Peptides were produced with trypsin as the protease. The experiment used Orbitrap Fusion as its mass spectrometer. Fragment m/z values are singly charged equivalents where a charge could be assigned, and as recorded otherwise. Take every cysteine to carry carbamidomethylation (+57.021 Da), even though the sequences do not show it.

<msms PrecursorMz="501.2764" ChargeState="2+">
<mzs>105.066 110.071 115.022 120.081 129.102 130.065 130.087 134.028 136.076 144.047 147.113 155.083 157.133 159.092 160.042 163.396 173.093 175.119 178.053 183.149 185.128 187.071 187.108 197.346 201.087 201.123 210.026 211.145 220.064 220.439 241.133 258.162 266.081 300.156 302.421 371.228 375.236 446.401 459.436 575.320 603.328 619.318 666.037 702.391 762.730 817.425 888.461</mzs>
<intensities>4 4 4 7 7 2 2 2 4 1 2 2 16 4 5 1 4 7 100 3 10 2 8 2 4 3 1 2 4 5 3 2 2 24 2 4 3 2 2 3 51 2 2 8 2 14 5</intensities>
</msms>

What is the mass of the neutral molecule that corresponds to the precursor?
1000.538 Da; that is (m/z − 1.00728) times 2.

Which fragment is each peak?
175.119 (y1 +R) | 375.236 (y3 +LS) | 603.328 (y5 +PM) | 702.391 (y6 +V) | 817.425 (y7 +D) | 888.461 (y8 +A) | 185.128 (b2 +LA) | 300.156 (b3 +D) | 157.133 (a2)

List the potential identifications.
LADVPMLSR, confident, 99%

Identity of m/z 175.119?
The ion at m/z 175.119 is y1, corresponding to the last residue (R), charge 1+.